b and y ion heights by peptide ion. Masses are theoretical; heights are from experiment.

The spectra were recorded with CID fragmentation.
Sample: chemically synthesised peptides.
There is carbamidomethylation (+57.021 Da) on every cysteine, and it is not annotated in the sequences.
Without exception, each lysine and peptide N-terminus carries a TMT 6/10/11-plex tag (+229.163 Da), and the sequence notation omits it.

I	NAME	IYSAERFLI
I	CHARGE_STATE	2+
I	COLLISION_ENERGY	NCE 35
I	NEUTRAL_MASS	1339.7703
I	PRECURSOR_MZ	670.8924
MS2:
1209.683: 1 "b8"
1096.599: 3 "b7"
998.531: 100 "y8"
949.530: 2 "b6"
835.467: 30 "y7"
793.429: 47 "b5"
748.435: 11 "y6"
677.398: 3 "y5"
664.387: 10 "b4"
605.345: 55 "b8^2+"
593.350: 20 "b3"
548.355: 68 "y4"
506.318: 25 "b2"
499.769: 1 "y8^2+"
475.269: 81 "b6^2+"
418.237: 1 "y7^2+"
392.254: 1 "y3"
343.254: 38 "b1"
245.186: 5 "y2"
$$$$

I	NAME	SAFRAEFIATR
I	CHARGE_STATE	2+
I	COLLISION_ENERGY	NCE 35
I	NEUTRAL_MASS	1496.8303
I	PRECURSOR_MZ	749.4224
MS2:
1323.726: 55 "b10"
1222.678: 24 "b9"
1181.643: 3 "y10"
1151.641: 16 "b8"
1110.605: 3 "y9"
1038.557: 13 "b7"
963.537: 3 "y8"
891.489: 76 "b6"
807.436: 42 "y7"
762.446: 8 "b5"
736.399: 8 "y6"
691.409: 26 "b4"
662.367: 76 "b10^2+"
611.843: 39 "b9^2+"
607.356: 100 "y5"
591.325: 11 "y10^2+"
576.324: 21 "b8^2+"
555.806: 8 "y9^2+"
535.308: 13 "b3"
519.782: 11 "b7^2+"
460.288: 8 "y4"
446.248: 13 "b6^2+"
388.239: 11 "b2"
347.204: 8 "y3"
317.202: 11 "b1"
276.167: 3 "y2"
$$$$

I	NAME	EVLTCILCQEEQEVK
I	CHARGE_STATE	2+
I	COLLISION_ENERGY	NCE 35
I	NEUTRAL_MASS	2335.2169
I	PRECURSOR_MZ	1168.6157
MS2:
1978.019: 15 "y14"
1960.956: 49 "b14"
1878.950: 22 "y13"
1861.887: 39 "b13"
1765.866: 54 "y12"
1732.845: 14 "b12"
1664.818: 53 "y11"
1604.786: 34 "b11"
1504.788: 37 "y10"
1475.744: 36 "b10"
1391.704: 100 "y9"
1346.701: 26 "b9"
1278.620: 97 "y8"
1218.642: 30 "b8"
1118.589: 43 "y7"
1058.612: 92 "b7"
990.531: 38 "y6"
989.513: 6 "y14^2+"
945.528: 85 "b6"
939.979: 4 "y13^2+"
883.437: 2 "y12^2+"
861.488: 41 "y5"
832.444: 55 "b5"
732.445: 30 "y4"
696.356: 2 "y9^2+"
672.413: 38 "b4"
604.387: 21 "y3"
571.365: 54 "b3"
475.344: 34 "y2"
458.281: 40 "b2"
376.276: 45 "y1"
359.213: 22 "b1"
$$$$

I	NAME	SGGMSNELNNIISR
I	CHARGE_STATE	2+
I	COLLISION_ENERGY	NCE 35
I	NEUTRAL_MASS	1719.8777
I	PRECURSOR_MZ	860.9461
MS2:
1546.773: 24 "b13"
1459.741: 16 "b12"
1404.690: 32 "y13"
1347.669: 31 "y12"
1346.657: 34 "b11"
1290.647: 10 "y11"
1233.573: 33 "b10"
1159.607: 36 "y10"
1119.530: 26 "b9"
1072.575: 17 "y9"
1005.487: 33 "b8"
958.532: 14 "y8"
892.403: 77 "b7"
829.489: 100 "y7"
763.361: 27 "b6"
716.405: 20 "y6"
702.849: 2 "y13^2+"
674.338: 22 "y12^2+"
649.318: 19 "b5"
645.827: 7 "y11^2+"
602.362: 14 "y5"
580.307: 2 "y10^2+"
562.286: 33 "b4"
488.319: 9 "y4"
431.245: 23 "b3"
375.235: 12 "y3"
374.224: 10 "b2"
317.202: 13 "b1"
262.151: 4 "y2"
$$$$

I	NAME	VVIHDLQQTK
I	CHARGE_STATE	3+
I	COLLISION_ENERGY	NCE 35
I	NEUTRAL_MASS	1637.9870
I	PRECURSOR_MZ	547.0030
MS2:
1034.620: 2 "b7"
961.552: 3 "y6"
906.561: 9 "b6"
846.525: 6 "y5"
793.477: 10 "b5"
733.441: 22 "y4"
678.450: 12 "b4"
632.367: 5 "b9^2+"
606.351: 12 "y8^2+"
605.382: 41 "y3"
581.843: 20 "b8^2+"
517.813: 38 "b7^2+"
477.323: 36 "y2"
453.784: 45 "b6^2+"
428.307: 17 "b2"
423.766: 1 "y5^2+"
397.242: 100 "b5^2+"
376.276: 18 "y1"
367.224: 2 "y4^2+"
339.729: 12 "b4^2+"
329.239: 2 "b1"
$$$$

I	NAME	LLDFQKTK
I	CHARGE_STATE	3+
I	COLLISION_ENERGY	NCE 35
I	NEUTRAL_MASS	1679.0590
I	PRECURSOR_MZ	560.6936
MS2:
962.640: 1 "y4"
846.492: 3 "b5"
834.581: 3 "y3"
718.434: 3 "b4"
669.413: 33 "y7^2+"
652.903: 7 "b7^2+"
612.871: 23 "y6^2+"
602.379: 10 "b6^2+"
571.365: 100 "b3"
481.824: 7 "y4^2+"
477.323: 13 "y2"
456.338: 11 "b2"
417.794: 12 "y3^2+"
376.276: 10 "y1"
343.254: 16 "b1"
188.642: 2 "y1^2+"
$$$$

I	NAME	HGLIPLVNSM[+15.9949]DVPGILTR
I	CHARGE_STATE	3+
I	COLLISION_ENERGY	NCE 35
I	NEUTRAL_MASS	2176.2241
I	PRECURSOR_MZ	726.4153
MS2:
1521.830: 1 "b12"
1218.615: 8 "y11"
1160.699: 1 "b9"
1104.572: 5 "y10"
1073.667: 5 "b8"
1017.540: 7 "y9"
1002.063: 9 "b17^2+"
959.624: 21 "b7"
951.540: 16 "b16^2+"
894.998: 21 "b15^2+"
877.498: 2 "y16^2+"
870.504: 14 "y8"
860.556: 13 "b6"
838.456: 4 "b14^2+"
820.956: 3 "y15^2+"
809.945: 4 "b13^2+"
764.414: 19 "y14^2+"
761.418: 99 "b12^2+"
755.477: 20 "y7"
747.471: 11 "b5"
715.887: 7 "y13^2+"
711.884: 32 "b11^2+"
659.345: 12 "y12^2+"
656.409: 100 "y6"
654.371: 13 "b10^2+"
650.419: 45 "b4"
609.811: 9 "y11^2+"
580.853: 13 "b9^2+"
559.356: 6 "y5"
552.790: 2 "y10^2+"
537.335: 16 "b3"
509.273: 3 "y9^2+"
502.335: 3 "y4"
480.316: 11 "b7^2+"
430.781: 10 "b6^2+"
424.251: 4 "b2"
389.251: 24 "y3"
374.239: 6 "b5^2+"
367.229: 2 "b1"
328.708: 2 "y6^2+"
325.713: 2 "b4^2+"
276.167: 4 "y2"
$$$$

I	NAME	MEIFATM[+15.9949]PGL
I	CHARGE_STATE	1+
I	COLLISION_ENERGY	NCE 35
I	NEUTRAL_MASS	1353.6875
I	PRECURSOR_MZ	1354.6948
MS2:
1223.600: 12 "b9"
1166.579: 2 "b8"
1069.526: 100 "b7"
922.491: 51 "b6"
821.443: 35 "b5"
752.365: 2 "y7"
750.406: 28 "b4"
603.337: 15 "b3"
490.253: 10 "b2"
$$$$